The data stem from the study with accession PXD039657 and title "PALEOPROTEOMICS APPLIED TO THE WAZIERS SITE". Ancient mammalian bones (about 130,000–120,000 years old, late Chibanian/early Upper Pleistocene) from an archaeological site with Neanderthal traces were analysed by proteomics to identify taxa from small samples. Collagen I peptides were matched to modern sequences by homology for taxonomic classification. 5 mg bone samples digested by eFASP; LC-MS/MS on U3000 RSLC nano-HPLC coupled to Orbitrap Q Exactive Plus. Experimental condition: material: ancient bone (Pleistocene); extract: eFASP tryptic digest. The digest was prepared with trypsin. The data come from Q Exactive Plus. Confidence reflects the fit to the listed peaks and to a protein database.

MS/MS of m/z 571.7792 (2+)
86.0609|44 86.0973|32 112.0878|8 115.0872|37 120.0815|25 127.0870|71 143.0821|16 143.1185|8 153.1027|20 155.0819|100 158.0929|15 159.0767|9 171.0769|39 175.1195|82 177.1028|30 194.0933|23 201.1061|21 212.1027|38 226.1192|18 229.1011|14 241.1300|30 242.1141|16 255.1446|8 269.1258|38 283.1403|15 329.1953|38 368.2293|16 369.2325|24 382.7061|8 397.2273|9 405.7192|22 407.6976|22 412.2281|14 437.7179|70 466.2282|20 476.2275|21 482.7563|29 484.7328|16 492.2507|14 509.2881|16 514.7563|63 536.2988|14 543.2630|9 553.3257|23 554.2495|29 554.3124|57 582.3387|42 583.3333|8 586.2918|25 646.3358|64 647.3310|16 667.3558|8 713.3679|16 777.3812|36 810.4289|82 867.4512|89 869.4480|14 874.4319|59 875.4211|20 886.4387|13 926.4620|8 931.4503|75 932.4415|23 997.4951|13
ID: GGPGPMGLM(+15.99)GPR
Confidence: confident, 99%
Molecular formula: C47H79N15O14S2 | Monoisotopic mass: 1141.5372 Da | Bonds covered: 10 of 11 | Observed mass: 1141.544 Da | Peptide ends: one end was not made by the enzyme | Residues the ladder does not order: G10-P11
Fragment assignments:
* 86.0973 = immonium L/I
* 112.0878 = immonium R-NH3
* 158.0929 = y1-NH3
* 175.1195 = y1
* 194.0933 = b3-H2O
* 212.1027 = b3
* 241.1300 = a4
* 255.1446 = y2-NH3
* 269.1258 = b4
* 329.1953 = y3
* 405.7192 = y8-CH4SO^2+
* 412.2281 = y4-CH4SO
* 437.7179 = y8^2+
* 466.2282 = y9^2+
* 476.2275 = y4
* 482.7563 = y10-CH4SO^2+
* 514.7563 = y10^2+
* 543.2630 = y11^2+
* 554.2495 = b7
* 582.3387 = y6-CH4SO
* 646.3358 = y6
* 777.3812 = y7
* 810.4289 = y8-CH4SO
* 867.4512 = y9-CH4SO
* 874.4319 = y8
* 931.4503 = y9